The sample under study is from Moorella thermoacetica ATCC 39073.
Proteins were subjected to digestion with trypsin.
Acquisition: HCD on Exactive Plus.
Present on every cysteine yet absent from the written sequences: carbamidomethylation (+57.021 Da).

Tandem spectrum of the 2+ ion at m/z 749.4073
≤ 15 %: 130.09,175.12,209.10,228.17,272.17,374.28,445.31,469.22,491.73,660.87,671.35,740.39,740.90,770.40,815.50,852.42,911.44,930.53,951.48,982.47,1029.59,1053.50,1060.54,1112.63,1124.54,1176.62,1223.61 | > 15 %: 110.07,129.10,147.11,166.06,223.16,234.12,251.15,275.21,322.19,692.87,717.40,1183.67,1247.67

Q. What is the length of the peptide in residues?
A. A total of 14 residues.

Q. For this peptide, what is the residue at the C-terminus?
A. K = lysine.

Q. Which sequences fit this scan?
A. LHAM[+15.9949]VDEVAAAVKK
Probability: 0.99

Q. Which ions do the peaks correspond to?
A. immonium H at 110.07; y1-H2O at 129.10; y1-NH3 at 130.09; y1 at 147.11; int. HA at 209.10; a2 at 223.16; int. VK at 228.17; b2 at 251.15; y2 at 275.21; b3 at 322.19; y3 at 374.28; y4 at 445.31; b4 at 469.22; b9(2+) at 491.73; y13-CH4SO(2+) at 660.87; y13(2+) at 692.87; precursor-H2O(2+) at 740.39; precursor-NH3(2+) at 740.90; y8 at 815.50; b8 at 911.44; y9 at 930.53; b9 at 982.47; y10 at 1029.59; b10 at 1053.50; b11-CH4SO at 1060.54; y11-CH4SO at 1112.63; b11 at 1124.54; y11 at 1176.62; y12-CH4SO at 1183.67; b12 at 1223.61; y12 at 1247.67

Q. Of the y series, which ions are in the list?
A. y1, y2, y3, y4, y8, y9, y10, y11, y12 and y13.